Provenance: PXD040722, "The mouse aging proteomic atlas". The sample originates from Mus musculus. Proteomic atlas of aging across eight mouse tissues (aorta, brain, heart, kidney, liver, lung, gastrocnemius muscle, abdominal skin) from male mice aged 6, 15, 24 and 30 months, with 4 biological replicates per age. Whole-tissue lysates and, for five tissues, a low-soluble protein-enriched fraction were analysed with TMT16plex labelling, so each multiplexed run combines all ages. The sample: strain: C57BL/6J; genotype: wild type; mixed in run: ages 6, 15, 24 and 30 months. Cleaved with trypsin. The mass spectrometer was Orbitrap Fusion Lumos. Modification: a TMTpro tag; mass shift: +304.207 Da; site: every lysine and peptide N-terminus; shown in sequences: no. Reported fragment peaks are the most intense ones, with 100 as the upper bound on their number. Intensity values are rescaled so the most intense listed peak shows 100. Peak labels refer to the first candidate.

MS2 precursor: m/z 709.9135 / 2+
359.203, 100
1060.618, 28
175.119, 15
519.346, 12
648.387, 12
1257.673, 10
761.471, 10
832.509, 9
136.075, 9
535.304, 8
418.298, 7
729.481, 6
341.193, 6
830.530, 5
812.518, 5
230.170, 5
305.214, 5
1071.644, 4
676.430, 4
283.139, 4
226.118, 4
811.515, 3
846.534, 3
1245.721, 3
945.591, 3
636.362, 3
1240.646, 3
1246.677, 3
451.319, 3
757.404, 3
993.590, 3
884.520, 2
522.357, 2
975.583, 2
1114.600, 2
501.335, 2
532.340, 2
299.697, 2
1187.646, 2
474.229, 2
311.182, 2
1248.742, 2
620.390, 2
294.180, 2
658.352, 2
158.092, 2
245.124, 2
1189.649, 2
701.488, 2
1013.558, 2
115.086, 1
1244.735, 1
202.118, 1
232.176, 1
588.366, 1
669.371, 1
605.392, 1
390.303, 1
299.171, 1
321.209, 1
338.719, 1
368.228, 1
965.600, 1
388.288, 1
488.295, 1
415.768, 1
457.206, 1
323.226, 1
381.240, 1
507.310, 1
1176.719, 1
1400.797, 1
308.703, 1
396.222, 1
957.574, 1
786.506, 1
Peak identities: 175.119 is y1; 359.203 is y3; 474.229 is y4; 658.352 is y6; 884.520 is y8; 1013.558 is y9; 535.304 is b2; 648.387 is b3; 761.471 is b4; 832.509 is b5; 945.591 is b6; 1060.618 is b7; 158.092 is y1-NH3; 245.124 is y2-NH3; 341.193 is y3-H2O; 457.206 is y4-NH3; 507.310 is a2; 620.390 is a3; 305.214 is whole tag
Peptide: TELLALDPSR
Estimated confidence: 0.99
Mods: only the fixed ones; Molecular formula: C56[13C]7H108N14[15N]2O20; Monoisotopic mass: 1417.8101 Da; Precursor mass error: +1.6 ppm; Matched intensity: 58%; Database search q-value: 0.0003; Neutral mass: 1417.812 Da; Order taken from the database: P8-S9